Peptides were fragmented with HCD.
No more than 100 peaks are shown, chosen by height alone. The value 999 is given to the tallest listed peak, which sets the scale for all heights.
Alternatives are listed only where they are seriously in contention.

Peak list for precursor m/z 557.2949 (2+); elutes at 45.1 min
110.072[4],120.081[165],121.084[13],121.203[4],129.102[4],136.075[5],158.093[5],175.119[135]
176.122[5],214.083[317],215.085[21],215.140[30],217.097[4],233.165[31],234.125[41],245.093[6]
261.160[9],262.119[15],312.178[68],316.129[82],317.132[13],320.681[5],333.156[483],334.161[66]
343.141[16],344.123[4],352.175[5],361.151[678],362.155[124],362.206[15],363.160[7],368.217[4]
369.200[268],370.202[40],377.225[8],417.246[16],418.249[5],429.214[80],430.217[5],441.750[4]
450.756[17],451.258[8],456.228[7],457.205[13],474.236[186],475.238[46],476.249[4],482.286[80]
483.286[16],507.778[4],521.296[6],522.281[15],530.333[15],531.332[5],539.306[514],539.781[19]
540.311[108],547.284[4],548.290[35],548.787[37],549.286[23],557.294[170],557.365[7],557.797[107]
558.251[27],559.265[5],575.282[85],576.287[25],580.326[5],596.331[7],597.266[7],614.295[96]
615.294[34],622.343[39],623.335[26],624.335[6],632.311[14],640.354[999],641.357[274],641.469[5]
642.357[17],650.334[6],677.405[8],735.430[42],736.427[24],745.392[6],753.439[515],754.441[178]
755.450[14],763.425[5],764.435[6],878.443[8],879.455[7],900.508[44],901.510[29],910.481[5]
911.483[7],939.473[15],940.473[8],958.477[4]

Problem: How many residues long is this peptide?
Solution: 10 amino acid residues.

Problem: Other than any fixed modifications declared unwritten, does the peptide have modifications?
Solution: The answer is yes: acetylation on the N-terminus.

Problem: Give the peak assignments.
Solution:
  175.119 y1 +R
  312.178 y2 +H
  369.200 y3 +G
  482.286 y4 +L
  539.306 y5 +G
  640.354 y6 +T
  320.681 y6^2
  753.439 y7 +L
  377.225 y7^2
  900.508 y8 +F
  450.756 y8^2
  507.778 y9^2 +N
  214.083 b2 +(ac)-GN
  361.151 b3 +F
  474.236 b4 +L
  575.282 b5 +T
  632.311 b6 +G
  745.392 b7 +L
  939.473 b9 +GH
  158.093 y1-NH3
  352.175 y3-NH3
  522.281 y5-NH3
  622.343 y6-H2O
  735.430 y7-H2O
  368.217 y7-H2O^2
  441.750 y8-H2O^2
  343.141 b3-H2O
  344.123 b3-NH3
  456.228 b4-H2O
  457.205 b4-NH3
  614.295 b6-H2O
  333.156 a3
  548.290 parent-H2O^2
  548.787 parent-NH3^2
  557.294 parent^2
  215.140 internal-LT
  233.165 internal-FL-CO
  234.125 internal-NF-CO
  261.160 internal-FL
  262.119 internal-NF
  362.206 internal-FLT
  476.249 internal-NFLT
  110.072 imm H
  120.081 imm F
  121.084 imm F 13C
  176.122 y1 13C
  215.085 b2 13C
  334.161 a3 13C
  362.155 b3 13C
  363.160 b3 13C2
  370.202 y3 13C
  451.258 y8^2 13C
  475.238 b4 13C
  483.286 y4 13C
  540.311 y5 13C
  549.286 parent-NH3^2 13C
  557.797 parent^2 13C
  576.287 b5 13C
  615.294 b6-H2O 13C
  641.357 y6 13C
  642.357 y6 13C2
  736.427 y7-H2O 13C
  754.441 y7 13C
  755.450 y7 13C2
  901.510 y8 13C
  940.473 b9 13C

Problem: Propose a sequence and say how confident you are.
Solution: (ac)-GNFLTGLGHR
Est. probability: 99%

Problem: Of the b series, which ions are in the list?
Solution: b2, b3, b4, b5, b6, b7 and b9.

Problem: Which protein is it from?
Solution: Beta-defensin 1 (DEFB1, P60022), residues 22 to 31.